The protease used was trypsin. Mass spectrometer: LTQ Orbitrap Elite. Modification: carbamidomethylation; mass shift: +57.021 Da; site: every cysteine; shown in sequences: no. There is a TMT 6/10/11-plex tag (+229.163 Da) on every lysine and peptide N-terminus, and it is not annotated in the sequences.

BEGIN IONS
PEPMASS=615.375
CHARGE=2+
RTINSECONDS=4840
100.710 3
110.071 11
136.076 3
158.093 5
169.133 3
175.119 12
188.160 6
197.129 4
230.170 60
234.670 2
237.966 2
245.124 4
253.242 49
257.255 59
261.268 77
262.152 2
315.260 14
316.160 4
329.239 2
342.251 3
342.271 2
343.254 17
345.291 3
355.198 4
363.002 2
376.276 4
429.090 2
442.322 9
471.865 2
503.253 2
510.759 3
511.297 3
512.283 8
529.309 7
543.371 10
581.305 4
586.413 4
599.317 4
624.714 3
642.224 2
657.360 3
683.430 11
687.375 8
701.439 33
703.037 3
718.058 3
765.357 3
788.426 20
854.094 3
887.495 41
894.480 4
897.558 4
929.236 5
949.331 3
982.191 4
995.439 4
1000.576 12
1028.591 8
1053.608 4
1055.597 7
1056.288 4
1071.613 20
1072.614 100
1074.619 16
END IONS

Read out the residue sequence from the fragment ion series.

Precursor at m/z 615.375 and 2+, hence neutral mass 1228.735 Da.

y series, read from the C-terminus, starting from water plus a proton (19.018):
y1 175.119: +156.101 = R
y2 262.152: +87.033 = S
y ion 529.309: +267.157 = an unread stretch
y ion 687.375: +158.066 = a gap consistent with A + S, or G + T
y ion 788.426: +101.051 = T
y ion 887.495: +99.069 = V
From: last y ion; to: whole peptide (MH+); difference: 342.25 = L/I with the terminal +229.16

b ions in order from the N-terminus, measured from a proton (1.007):
b1 343.254: +342.247 = L/I with the terminal +229.16
b2 442.322: +99.068 = V
b3 543.371: +101.049 = T
b5 701.439: +158.068 = a gap consistent with A + S, or G + T
b7 897.558: +196.119 = a gap consistent with P + V
Gap from the last b ion to MH+ - H2O: 314.17 = an unread stretch

Between the cleavages of b 897.558 and y 262.152, by the precursor mass: 71.04 = A

Sequence with mass gaps: LVT[158.068 Da][196.119 Da]ASR. Mass does not tell L from I, so L stands for either.

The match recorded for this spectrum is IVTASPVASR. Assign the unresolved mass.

158.068 = AS (calculated 158.069)
196.119 = PV (calculated 196.121)
Whole peptide: calculated 1228.734 Da, measured 1228.735.

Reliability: very strong, 99%
Assigned peaks: 158.09 is y1-NH3 | 175.12 is y1 | 230.17 is tag ion | 245.12 is y2-NH3 | 262.15 is y2 | 315.26 is a1 | 316.16 is y3-NH3 | 343.25 is b1 | 355.20 is internal ASPV | 442.32 is b2 | 511.30 is y5-H2O | 512.28 is y5-NH3 | 529.31 is y5 | 543.37 is b3 | 599.32 is y6-NH3 | 683.43 is b5-H2O | 687.38 is y7 | 701.44 is b5 | 788.43 is y8 | 887.50 is y9 | 897.56 is b7